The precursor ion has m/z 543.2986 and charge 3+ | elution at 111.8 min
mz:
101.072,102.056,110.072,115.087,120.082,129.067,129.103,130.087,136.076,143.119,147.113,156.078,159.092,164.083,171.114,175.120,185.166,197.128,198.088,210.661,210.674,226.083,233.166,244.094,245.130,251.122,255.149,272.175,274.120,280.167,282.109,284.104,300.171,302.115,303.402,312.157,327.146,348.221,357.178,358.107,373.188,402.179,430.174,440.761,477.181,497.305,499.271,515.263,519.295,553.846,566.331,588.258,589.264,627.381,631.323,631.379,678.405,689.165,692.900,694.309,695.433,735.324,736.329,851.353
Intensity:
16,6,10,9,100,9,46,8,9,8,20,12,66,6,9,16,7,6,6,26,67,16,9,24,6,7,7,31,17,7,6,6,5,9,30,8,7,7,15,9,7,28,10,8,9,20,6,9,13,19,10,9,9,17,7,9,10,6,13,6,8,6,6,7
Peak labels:
175.120	y1+
695.433	y6+
348.221	y6++
440.761	y8++
497.305	y9++
553.846	y10++
627.381	y11++
692.900	y12++
244.094	b2+
678.405	y6-NH3+
226.083	b2-H2O+
358.107	b3-NH3+
101.072	a1+
120.082	imm(F)
Interpretation: QDMFLLGQPGPLRR
ID confidence: 99%
Chemical formula: C72H118N22O19S; Calculated monoisotopic mass: 1626.8664 Da; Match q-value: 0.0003; Observed mass: 1626.874 Da

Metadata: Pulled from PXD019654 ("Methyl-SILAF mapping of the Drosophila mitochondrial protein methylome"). Sample from Drosophila melanogaster. Digestion was done with trypsin. Fragmentation type: HCD.